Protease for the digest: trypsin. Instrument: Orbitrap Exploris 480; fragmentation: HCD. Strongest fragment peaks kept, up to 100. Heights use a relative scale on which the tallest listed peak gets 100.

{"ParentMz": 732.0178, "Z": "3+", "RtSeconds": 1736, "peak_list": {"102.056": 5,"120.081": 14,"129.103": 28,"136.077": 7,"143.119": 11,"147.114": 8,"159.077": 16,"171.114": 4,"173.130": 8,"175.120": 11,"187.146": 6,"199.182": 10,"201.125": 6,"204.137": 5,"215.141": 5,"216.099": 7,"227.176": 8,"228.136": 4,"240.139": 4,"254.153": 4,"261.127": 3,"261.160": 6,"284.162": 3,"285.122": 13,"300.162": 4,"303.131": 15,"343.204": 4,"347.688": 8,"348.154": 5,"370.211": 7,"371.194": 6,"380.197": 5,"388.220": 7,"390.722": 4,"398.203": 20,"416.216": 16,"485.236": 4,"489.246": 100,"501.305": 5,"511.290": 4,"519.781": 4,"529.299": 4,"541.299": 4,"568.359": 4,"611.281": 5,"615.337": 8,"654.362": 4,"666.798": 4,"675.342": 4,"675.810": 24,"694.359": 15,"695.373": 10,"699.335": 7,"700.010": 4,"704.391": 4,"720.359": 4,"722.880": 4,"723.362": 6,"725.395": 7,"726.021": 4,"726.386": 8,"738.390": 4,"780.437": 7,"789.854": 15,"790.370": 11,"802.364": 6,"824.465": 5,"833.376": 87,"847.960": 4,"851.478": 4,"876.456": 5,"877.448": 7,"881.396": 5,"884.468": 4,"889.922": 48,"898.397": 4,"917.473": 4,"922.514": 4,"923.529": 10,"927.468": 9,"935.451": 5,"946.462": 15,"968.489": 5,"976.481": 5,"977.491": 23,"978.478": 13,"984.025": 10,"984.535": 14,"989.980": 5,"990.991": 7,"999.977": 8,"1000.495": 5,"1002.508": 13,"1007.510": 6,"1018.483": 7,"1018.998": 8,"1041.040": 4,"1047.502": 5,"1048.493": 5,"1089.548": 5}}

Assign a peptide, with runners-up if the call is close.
{"TGGSLISLDEEDPADSRFER": "99%"}

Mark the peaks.
immonium E 102.06
immonium F 120.08
b2 159.08
internal SL-CO 173.13
y1 175.12
internal LI-CO 199.18
internal SL 201.13
b3 216.10
internal LI 227.18
b4-H2O 285.12
b4 303.13
y5²⁺ 347.69
a5 388.22
b5-H2O 398.20
b5 416.22
y8²⁺ 489.25
a6 501.31
b6-H2O 511.29
b6 529.30
y10²⁺ 611.28
y11-H2O²⁺ 666.80
y11²⁺ 675.81
y5 694.36
precursor-H2O³⁺ 726.02
y13²⁺ 789.85
y14²⁺ 833.38
y15-NH3²⁺ 881.40
y15²⁺ 889.92
y16²⁺ 946.46
y8 977.49
y17²⁺ 989.98
y18²⁺ 1018.48

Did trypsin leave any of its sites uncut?
1 missed: after R17.

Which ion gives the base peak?
The ion at m/z 489.246 is y8²⁺, corresponding to the last 8 residues (PADSRFER), charge 2+.